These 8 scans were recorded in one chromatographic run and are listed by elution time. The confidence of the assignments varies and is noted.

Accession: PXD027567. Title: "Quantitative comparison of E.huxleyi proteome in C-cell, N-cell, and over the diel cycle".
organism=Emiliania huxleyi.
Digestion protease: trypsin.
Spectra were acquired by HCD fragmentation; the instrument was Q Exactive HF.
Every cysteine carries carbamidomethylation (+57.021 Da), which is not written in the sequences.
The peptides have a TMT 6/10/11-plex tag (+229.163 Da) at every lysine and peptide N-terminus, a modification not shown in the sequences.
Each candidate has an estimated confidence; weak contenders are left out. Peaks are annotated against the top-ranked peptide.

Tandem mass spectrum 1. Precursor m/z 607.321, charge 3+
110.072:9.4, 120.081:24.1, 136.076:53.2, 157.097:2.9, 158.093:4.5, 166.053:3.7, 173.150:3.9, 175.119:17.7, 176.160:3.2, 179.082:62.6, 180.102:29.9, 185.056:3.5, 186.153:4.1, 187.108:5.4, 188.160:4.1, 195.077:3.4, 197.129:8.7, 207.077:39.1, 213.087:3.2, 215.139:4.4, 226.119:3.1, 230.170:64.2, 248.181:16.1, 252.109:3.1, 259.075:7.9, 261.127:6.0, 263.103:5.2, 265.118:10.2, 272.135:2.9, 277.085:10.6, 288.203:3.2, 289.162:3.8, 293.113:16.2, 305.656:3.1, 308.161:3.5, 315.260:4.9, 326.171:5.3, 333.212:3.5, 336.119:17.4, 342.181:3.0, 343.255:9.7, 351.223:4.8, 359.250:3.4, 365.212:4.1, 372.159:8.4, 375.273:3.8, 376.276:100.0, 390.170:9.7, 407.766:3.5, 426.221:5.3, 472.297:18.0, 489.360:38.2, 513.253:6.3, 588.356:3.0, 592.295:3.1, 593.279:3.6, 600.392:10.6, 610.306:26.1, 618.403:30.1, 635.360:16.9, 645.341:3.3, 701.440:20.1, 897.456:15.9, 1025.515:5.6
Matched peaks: 175.119 is y1, 289.162 is y2, 426.221 is y3, 513.253 is y4, 610.306 is y5, 305.656 is y5²⁺, 343.255 is b1, 472.297 is b2, 635.360 is b3, 897.456 is b5, 1025.515 is b7, 158.093 is y1-NH3, 272.135 is y2-NH3, 592.295 is y5-H2O, 593.279 is y5-NH3, 315.260 is a1, 110.072 is H immonium, 120.081 is F immonium, 136.076 is Y immonium, 230.170 is cleaved tag
Putative peptide: LEYFDAGALPSHNR via the M+1 peak
Certainty: secure
Intensity explained: 36%

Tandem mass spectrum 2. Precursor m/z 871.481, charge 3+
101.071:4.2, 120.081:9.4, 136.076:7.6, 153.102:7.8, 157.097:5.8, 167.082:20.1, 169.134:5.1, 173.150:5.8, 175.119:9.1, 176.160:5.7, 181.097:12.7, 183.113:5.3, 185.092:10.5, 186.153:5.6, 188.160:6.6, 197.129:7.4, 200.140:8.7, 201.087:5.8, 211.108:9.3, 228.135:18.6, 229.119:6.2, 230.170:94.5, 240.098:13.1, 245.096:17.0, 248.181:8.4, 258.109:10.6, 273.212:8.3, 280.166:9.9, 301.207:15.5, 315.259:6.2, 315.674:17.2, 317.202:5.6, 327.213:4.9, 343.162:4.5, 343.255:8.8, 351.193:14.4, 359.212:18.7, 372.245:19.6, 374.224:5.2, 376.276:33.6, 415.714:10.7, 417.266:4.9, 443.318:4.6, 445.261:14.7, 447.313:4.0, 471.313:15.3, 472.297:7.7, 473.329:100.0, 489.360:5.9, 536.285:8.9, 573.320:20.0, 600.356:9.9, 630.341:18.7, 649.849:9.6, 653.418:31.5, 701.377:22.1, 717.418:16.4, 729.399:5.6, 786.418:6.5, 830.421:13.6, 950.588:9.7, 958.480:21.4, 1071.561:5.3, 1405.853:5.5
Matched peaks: 376.276 is y1, 473.329 is y2, 717.418 is y4, 359.212 is y4²⁺, 317.202 is b1, 374.224 is b2, 445.261 is b3, 573.320 is b4, 630.341 is b5, 701.377 is b6, 830.421 is b7, 958.480 is b8, 1071.561 is b9, 653.418 is y4-CH4SO, 327.213 is y4-CH4SO²⁺, 950.588 is y7-CH4SO, 417.266 is a3, 240.098 is internal GAE-H2O, 258.109 is internal GAE, 343.162 is internal NLD, 101.071 is Q immonium, 230.170 is cleaved tag
Putative peptide: SGAQGAEQLNLDALPSIPM(+15.99)PK via the M+1 peak
Certainty: secure
Intensity explained: 55%; Protein: Uncharacterized protein (EHUX00137_LOCUS45724, A0A7S3X5V1)

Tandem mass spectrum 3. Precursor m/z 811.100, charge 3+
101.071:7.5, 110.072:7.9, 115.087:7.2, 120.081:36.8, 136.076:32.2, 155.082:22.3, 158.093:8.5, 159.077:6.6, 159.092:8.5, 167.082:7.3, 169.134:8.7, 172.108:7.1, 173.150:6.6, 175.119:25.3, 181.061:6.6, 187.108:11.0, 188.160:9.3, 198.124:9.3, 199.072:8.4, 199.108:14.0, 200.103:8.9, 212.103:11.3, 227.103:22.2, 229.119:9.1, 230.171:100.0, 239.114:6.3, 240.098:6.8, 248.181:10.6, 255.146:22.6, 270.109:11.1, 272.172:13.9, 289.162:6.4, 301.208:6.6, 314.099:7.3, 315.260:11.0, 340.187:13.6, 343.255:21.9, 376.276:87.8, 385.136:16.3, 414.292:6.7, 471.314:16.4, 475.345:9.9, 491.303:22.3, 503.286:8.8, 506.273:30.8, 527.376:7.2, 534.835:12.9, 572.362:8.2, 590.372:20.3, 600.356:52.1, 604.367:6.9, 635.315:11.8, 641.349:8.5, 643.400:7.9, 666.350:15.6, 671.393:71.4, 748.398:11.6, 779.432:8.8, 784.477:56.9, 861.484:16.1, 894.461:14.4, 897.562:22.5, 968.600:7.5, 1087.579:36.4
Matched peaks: 376.276 is y1, 491.303 is y2, 590.372 is y3, 503.286 is b2, 666.350 is b3, 779.432 is b4, 894.461 is b5, 572.362 is y3-H2O, 101.071 is Q immonium, 136.076 is Y immonium, 230.171 is cleaved tag
Putative peptide: CLYLDAQQAVDYGIVDK via the M+2 peak
Certainty: favoured

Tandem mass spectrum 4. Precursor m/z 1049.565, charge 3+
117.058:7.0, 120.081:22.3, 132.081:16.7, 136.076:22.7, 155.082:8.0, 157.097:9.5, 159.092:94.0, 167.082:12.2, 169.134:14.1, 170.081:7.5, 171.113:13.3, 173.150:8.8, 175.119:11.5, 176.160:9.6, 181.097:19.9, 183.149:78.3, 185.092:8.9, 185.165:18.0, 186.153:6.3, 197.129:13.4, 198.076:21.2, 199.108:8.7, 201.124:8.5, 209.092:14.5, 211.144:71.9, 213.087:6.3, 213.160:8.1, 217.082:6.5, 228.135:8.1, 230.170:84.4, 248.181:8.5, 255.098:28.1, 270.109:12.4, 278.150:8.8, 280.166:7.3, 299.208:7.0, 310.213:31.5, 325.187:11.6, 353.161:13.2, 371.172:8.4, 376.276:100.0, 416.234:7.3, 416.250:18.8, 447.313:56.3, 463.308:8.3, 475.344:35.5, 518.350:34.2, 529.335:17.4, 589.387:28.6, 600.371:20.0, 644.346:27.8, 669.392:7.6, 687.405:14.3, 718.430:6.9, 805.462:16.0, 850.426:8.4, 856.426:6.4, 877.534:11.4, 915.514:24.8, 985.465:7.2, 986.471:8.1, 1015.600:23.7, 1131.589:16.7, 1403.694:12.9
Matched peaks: 376.276 is y1, 447.313 is y2, 518.350 is y3, 589.387 is y4, 718.430 is y5, 805.462 is y6, 1015.600 is y8, 416.250 is b1, 529.335 is b2, 600.371 is b3, 687.405 is b4, 915.514 is b6, 1131.589 is b8, 669.392 is b4-H2O, 228.135 is internal LGG, 353.161 is internal PSW-H2O, 371.172 is internal PSW, 159.092 is W immonium, 230.170 is cleaved tag
Putative peptide: WLASLDSEPSWLGGVGSGTPLSEAAAK via the M+2 peak
Certainty: secure
Intensity explained: 46%; Protein: Uncharacterized protein (EMIHUDRAFT_455541, R1DGI5)

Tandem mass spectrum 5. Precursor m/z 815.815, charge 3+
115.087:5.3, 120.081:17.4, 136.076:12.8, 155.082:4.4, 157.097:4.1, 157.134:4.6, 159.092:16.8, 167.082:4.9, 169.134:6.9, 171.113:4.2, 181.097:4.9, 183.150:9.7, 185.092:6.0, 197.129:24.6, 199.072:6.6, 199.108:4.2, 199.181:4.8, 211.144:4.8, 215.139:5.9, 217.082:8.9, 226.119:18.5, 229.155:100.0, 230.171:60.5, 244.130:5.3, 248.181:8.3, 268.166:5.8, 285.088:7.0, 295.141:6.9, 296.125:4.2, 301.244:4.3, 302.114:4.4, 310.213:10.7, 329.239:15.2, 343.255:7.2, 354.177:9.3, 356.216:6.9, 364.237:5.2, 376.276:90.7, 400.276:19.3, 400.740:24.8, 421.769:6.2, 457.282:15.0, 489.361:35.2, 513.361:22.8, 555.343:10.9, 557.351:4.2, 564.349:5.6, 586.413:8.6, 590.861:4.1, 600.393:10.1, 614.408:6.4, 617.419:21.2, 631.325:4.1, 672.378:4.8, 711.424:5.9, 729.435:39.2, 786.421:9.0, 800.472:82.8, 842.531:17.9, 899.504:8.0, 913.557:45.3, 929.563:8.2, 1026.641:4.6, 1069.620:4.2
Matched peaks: 376.276 is y1, 489.361 is y2, 617.419 is y3, 842.531 is y5, 421.769 is y5²⁺, 929.563 is y6, 329.239 is b1, 400.276 is b2, 513.361 is b3, 614.408 is b4, 729.435 is b5, 800.472 is b6, 913.557 is b7, 1026.641 is b8, 600.393 is y3-NH3, 1069.620 is y8-CH4SO, 711.424 is b5-H2O, 301.244 is a1, 586.413 is a4, 157.097 is internal SP-CO, 167.082 is internal SP-H2O, 171.113 is internal LG, 185.092 is internal SP, 197.129 is internal IT-H2O, 199.072 is internal TD-H2O, 215.139 is internal IT, 217.082 is internal TD, 226.119 is internal PQ, 354.177 is internal PQQ, 230.171 is cleaved tag
Putative peptide: VAITDAIITALGM(+15.99)SPQQLK via the M+1 peak
Certainty: secure
Intensity explained: 63%

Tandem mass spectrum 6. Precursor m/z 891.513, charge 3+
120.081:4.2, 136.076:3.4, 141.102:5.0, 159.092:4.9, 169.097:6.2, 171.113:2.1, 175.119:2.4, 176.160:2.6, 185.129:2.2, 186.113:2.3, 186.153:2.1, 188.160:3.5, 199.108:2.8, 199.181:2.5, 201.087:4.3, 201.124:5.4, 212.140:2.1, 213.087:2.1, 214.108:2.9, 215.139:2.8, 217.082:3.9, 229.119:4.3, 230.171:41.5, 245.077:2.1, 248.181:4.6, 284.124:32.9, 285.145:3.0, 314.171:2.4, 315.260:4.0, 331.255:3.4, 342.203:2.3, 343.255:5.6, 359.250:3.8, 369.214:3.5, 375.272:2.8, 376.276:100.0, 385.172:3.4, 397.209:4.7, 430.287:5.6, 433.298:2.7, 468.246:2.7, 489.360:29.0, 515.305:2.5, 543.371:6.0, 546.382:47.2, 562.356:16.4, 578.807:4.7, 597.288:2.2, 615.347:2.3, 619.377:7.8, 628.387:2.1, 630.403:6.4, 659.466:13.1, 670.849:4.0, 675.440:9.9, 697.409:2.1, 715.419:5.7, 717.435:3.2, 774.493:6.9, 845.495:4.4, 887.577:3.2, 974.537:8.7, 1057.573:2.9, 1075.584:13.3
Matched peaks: 376.276 is y1, 489.360 is y2, 546.382 is y3, 659.466 is y4, 774.493 is y5, 887.577 is y6, 343.255 is b1, 430.287 is b2, 543.371 is b3, 630.403 is b4, 717.435 is b5, 845.495 is b6, 974.537 is b7, 1075.584 is b8, 359.250 is y1-NH3, 1057.573 is b8-H2O, 315.260 is a1, 141.102 is internal PA-CO, 169.097 is internal PA, 171.113 is internal LG, 185.129 is internal LA, 199.108 is internal TP, 201.087 is internal AE, 201.124 is internal SL, 229.119 is internal DL, 284.124 is internal PAD, 314.171 is internal LAE, 342.203 is internal LLD, 385.172 is internal TPAD, 397.209 is internal PADL, 468.246 is internal PADLA, 597.288 is internal PADLAE, 230.171 is cleaved tag
Putative peptide: ISLSSQETPADLAELLDLGIK via the M+1 peak
Certainty: secure
Intensity explained: 76%

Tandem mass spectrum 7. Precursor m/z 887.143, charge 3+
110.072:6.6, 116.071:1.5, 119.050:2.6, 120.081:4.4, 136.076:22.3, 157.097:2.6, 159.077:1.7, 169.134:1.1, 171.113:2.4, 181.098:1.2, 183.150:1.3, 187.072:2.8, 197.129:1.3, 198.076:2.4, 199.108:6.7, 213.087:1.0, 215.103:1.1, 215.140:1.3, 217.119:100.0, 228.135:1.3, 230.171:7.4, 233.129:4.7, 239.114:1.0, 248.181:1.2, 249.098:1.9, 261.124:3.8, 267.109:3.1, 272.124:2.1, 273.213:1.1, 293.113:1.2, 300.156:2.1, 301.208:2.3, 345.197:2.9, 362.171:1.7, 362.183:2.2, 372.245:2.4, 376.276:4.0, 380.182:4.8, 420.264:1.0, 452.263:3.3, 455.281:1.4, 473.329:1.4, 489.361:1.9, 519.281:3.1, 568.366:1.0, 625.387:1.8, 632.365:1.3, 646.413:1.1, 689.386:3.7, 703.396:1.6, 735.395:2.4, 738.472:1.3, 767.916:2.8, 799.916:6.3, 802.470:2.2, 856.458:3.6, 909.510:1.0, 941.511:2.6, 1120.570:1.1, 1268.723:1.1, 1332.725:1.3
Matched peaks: 217.119 is y2, 380.182 is y3, 301.208 is b1, 372.245 is b2, 519.281 is b3, 632.365 is b4, 689.386 is b5, 802.470 is b6, 1120.570 is b9, 1332.725 is b11, 735.395 is b12²⁺, 799.916 is b13²⁺, 856.458 is b14²⁺, 941.511 is b16²⁺, 199.108 is y2-H2O, 362.171 is y3-H2O, 455.281 is b3-CH4SO, 568.366 is b4-CH4SO, 625.387 is b5-CH4SO, 738.472 is b6-CH4SO, 1268.723 is b11-CH4SO, 273.213 is a1, 157.097 is internal GV, 159.077 is internal TG, 171.113 is internal LG, 187.072 is internal DA, 197.129 is internal IT-H2O, 215.103 is internal VD, 215.140 is internal IT, 233.129 is internal YP-CO, 239.114 is internal HE-CO, 249.098 is internal HE-H2O, 261.124 is internal YP, 267.109 is internal HE, 272.124 is internal GVD, 300.156 is internal DAL, 110.072 is H immonium, 136.076 is Y immonium, 230.171 is cleaved tag
Putative peptide: AAM(+15.99)LGITGCLVHEILGVDALYPT
Certainty: uncertain
Runners-up: AAM(+15.99)LGITGCLVHELLGVDALYPT (uncertain)

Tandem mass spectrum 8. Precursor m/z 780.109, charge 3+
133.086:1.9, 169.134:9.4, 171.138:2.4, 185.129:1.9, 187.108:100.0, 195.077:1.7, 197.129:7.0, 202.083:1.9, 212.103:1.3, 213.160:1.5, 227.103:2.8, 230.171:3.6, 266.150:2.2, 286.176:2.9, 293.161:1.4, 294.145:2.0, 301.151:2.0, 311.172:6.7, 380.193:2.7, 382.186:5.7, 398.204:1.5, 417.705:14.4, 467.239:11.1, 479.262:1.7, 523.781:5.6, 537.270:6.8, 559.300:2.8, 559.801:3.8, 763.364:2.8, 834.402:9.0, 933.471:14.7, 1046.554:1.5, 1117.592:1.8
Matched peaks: 187.108 is y2, 286.176 is y3, 537.270 is b2, 763.364 is b4, 834.402 is b5, 933.471 is b6, 1046.554 is b7, 1117.592 is b8, 169.134 is internal PV-CO, 185.129 is internal IA, 197.129 is internal PV, 202.083 is internal NS, 212.103 is internal NP, 213.160 is internal VI, 227.103 is internal PE, 301.151 is internal VNS, 311.172 is internal VNP, 398.204 is internal PVNS, 230.171 is cleaved tag
Putative peptide: FCPEAVIALIVNPVNSVVPA
Certainty: probable
Intensity explained: 75%; Peptide ends: one end was not made by the enzyme